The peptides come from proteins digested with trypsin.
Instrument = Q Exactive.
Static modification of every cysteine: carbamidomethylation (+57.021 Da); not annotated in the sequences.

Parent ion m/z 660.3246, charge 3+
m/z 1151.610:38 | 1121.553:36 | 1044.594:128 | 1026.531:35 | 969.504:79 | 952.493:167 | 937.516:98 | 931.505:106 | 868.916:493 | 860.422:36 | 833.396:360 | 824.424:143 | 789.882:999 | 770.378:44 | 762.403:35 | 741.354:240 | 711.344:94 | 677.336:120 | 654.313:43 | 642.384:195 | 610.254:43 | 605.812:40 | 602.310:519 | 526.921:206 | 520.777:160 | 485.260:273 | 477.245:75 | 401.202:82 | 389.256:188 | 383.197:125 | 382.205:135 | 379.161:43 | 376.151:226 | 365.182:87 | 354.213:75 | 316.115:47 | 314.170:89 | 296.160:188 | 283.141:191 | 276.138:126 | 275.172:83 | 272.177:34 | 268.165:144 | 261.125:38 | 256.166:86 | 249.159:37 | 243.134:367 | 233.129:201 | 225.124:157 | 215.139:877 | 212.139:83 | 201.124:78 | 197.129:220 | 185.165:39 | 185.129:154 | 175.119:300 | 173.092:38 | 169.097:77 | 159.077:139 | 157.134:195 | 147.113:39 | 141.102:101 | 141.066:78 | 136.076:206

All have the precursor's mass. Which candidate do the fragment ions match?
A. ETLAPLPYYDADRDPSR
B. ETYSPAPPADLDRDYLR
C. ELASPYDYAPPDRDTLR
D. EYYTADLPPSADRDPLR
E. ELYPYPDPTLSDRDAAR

Answer: C
Series b and y, matched ions: 1 for A, 1 for B, 12 for C, 3 for D and 3 for E.

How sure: high
Assignments:
m/z 136.076: Y immonium
m/z 141.066: int(AS-H2O)
m/z 141.102: int(AP-CO)
m/z 157.134: int(LA-CO)
m/z 159.077: int(AS)
m/z 169.097: int(AP)
m/z 175.119: y(1)
m/z 185.129: int(LA)
m/z 215.139: a(2)
m/z 225.124: b(2)-H2O
m/z 233.129: int(PY-CO)
m/z 243.134: b(2)
m/z 261.125: int(PY)
m/z 296.160: b(3)-H2O
m/z 314.170: b(3)
m/z 376.151: int(PYD)
m/z 383.197: b(4)-H2O
m/z 401.202: b(4)
m/z 485.260: y(8)(2+)
m/z 520.777: y(9)(2+)
m/z 602.310: y(10)(2+)
m/z 610.254: int(PYDYA)
m/z 654.313: parent-H2O(3+)
m/z 741.354: y(12)(2+)
m/z 789.882: y(13)(2+)
m/z 833.396: y(14)(2+)
m/z 868.916: y(15)(2+)
m/z 952.493: y(8)-NH3
m/z 969.504: y(8)